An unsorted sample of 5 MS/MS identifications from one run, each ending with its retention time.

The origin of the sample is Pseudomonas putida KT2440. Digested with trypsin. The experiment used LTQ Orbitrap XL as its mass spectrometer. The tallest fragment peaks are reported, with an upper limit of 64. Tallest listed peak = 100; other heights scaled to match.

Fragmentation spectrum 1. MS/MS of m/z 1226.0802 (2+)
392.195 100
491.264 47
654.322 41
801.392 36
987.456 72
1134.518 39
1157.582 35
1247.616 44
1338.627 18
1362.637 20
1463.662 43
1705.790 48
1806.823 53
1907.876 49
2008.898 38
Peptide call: VGNTATTTNQTDLFGEFYVGGMK
Conf.: high, 99%
Interpreted peaks:
y4: 392.195
y5: 491.264
y6: 654.322
y7: 801.392
y9: 987.456
y10: 1134.518
y11: 1247.616
y12: 1362.637
y13: 1463.662
y15: 1705.790
y16: 1806.823
y17: 1907.876
y18: 2008.898
RT: 201.2 min

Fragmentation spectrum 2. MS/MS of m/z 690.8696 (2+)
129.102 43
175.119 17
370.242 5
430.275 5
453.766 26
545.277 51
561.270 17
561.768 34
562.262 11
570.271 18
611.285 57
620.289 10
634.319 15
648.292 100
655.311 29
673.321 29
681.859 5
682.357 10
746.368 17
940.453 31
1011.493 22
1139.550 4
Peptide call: LKQAGHSNDALAR
Conf.: high, 99%
Interpreted peaks:
y1: 175.119
y4: 430.275
y7: 746.368
y9: 940.453
y10: 1011.493
y11: 1139.550
y11^2+: 570.271
y12^2+: 634.319
b3: 370.242
y11-H2O^2+: 561.270
y11-NH3^2+: 561.768
precursor-H2O^2+: 681.859
precursor-NH3^2+: 682.357
RT: 30.9 min

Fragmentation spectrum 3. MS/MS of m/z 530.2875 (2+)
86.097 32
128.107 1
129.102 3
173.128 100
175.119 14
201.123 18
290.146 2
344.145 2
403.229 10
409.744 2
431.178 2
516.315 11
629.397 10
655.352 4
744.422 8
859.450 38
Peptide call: SIDDLILDR
Conf.: high, 99%
Interpreted peaks:
y1: 175.119
y2: 290.146
y3: 403.229
y4: 516.315
y5: 629.397
y6: 744.422
y7: 859.450
b2: 201.123
b4: 431.178
a2: 173.128
internal IDD: 344.145
imm L/I: 86.097
RT: 158.7 min

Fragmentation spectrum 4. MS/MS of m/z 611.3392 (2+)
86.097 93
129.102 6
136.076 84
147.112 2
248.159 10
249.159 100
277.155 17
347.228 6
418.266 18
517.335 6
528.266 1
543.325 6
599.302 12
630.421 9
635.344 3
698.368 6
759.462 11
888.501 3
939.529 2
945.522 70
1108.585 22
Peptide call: IYGEELVAVTK
Conf.: high, 99%
Interpreted peaks:
y1: 147.112
y2: 248.159
y3: 347.228
y4: 418.266
y5: 517.335
y6: 630.421
y7: 759.462
y8: 888.501
y9: 945.522
y10: 1108.585
b2: 277.155
y1-H2O: 129.102
a2: 249.159
imm L/I: 86.097
imm Y: 136.076
RT: 131.1 min

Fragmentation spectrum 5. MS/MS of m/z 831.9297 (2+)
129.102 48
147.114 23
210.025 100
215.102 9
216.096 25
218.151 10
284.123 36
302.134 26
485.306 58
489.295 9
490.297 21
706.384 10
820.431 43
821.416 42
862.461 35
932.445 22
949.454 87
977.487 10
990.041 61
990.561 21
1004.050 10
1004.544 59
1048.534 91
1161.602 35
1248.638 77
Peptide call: VDSLSLVQDSSGSLQK
Conf.: high, 99%
Interpreted peaks:
y1: 147.114
y7: 706.384
y8: 821.416
y9: 949.454
y10: 1048.534
y11: 1161.602
y12: 1248.638
b2: 215.102
b3: 302.134
y1-H2O: 129.102
y9-NH3: 932.445
b3-H2O: 284.123
RT: 129.6 min